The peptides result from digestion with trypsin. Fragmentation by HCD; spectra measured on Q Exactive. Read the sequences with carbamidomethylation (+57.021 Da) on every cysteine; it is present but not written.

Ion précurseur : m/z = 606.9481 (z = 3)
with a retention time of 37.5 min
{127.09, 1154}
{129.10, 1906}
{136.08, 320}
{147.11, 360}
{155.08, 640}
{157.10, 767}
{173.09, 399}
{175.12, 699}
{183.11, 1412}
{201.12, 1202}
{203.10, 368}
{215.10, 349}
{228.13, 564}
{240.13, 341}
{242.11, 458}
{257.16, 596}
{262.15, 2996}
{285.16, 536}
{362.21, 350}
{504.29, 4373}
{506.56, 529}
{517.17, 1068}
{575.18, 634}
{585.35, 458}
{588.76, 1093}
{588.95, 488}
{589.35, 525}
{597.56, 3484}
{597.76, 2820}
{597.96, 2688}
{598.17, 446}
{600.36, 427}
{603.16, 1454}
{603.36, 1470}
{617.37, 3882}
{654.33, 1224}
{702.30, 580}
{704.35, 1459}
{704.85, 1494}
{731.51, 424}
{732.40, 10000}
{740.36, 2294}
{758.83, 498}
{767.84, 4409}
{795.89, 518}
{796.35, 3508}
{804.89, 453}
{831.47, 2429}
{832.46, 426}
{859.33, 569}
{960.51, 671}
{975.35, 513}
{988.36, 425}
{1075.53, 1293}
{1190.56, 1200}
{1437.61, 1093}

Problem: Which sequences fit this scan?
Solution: AGVGPSCDDEVDLK(gg)SR
Estimated probability: 99%
Other candidates: none close

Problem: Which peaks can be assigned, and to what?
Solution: {"175.12": "y_1", "262.15": "y_2", "504.29": "y_3", "617.37": "y_4", "732.40": "y_5", "831.47": "y_6", "960.51": "y_7", "1075.53": "y_8", "1190.56": "y_9", "1437.61": "y_11", "767.84": "y_12(2+)", "796.35": "y_13(2+)", "228.13": "b_3", "285.16": "b_4", "859.33": "b_9", "988.36": "b_10", "758.83": "y_12-H2O(2+)", "257.16": "a_4", "127.09": "int GP-CO", "129.10": "int GV-CO", "155.08": "int GP", "157.10": "int GV", "215.10": "int VD", "242.11": "int GPS", "575.18": "int PSCDD"}

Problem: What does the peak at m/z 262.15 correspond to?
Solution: m/z 262.15 is labelled y_2, which refers to the last 2 residues (SR), charge 1+.

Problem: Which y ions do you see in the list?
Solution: y1, y2, y3, y4, y5, y6, y7, y8, y9, y11, y12 and y13.

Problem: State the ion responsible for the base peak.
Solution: It is y_5 at m/z 732.40: the last 5 residues (DLKSR), charge 1+.

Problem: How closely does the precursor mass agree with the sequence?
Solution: m/z (calc) = 606.9477; error = +0.6 ppm.